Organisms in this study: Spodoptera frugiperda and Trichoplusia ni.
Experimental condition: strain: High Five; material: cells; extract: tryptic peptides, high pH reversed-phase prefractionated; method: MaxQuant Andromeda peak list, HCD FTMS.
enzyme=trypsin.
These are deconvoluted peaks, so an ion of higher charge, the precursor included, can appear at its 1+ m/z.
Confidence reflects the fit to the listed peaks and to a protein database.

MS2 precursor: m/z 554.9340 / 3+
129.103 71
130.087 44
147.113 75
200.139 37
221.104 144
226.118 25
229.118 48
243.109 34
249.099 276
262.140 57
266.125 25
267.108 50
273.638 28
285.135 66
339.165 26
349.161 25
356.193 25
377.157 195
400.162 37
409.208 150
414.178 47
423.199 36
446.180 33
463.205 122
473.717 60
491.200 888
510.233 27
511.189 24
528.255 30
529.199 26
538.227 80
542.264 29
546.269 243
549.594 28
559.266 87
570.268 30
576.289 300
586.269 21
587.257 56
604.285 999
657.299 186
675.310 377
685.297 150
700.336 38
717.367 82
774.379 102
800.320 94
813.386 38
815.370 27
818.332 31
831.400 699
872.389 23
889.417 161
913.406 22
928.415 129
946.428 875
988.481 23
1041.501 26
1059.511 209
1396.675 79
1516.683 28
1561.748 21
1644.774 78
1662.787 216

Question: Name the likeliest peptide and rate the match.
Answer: [Gln->pyro-Glu]-QHQNLLDGVEHFDK
Est. probability: 99%

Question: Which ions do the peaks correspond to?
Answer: 129.103 is y1-H2O, 130.087 is y1-NH3, 147.113 is y1, 221.104 is a2, 229.118 is int LD, 243.109 is int QN, 249.099 is b2, 262.140 is y2, 266.125 is int HQ, 267.108 is int EH, 273.638 is y4²⁺, 285.135 is int HF, 349.161 is a3, 356.193 is int QNL, 377.157 is b3, 400.162 is int HFD, 409.208 is y3, 414.178 is int EHF, 423.199 is int GVEH, 463.205 is a4, 473.717 is y8²⁺, 491.200 is b4, 528.255 is y4-H2O, 546.269 is y4, 559.266 is b10²⁺, 576.289 is a5, 586.269 is b5-H2O, 587.257 is b5-NH3, 604.285 is b5, 657.299 is y5-H2O, 675.310 is y5, 700.336 is b6-NH3, 717.367 is b6, 774.379 is y6, 813.386 is y7-H2O, 815.370 is b7-NH3, 831.400 is y7, 872.389 is b8-NH3, 889.417 is b8, 928.415 is y8-H2O, 946.428 is y8, 988.481 is b9, 1041.501 is y9-H2O, 1059.511 is y9, 1396.675 is y12-H2O, 1516.683 is b13, 1662.787 is prec

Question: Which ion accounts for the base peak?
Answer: What appears at m/z 604.285 is b5, namely the first 5 residues (QHQNL), charge 1+.

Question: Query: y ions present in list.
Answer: y1, y2, y3, y4, y5, y6, y7, y8 and y9.

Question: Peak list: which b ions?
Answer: b2, b3, b4, b5, b6, b8, b9, b10 and b13.

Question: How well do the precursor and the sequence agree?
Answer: Calculation gives m/z 554.9339, hence an error of +0.2 ppm.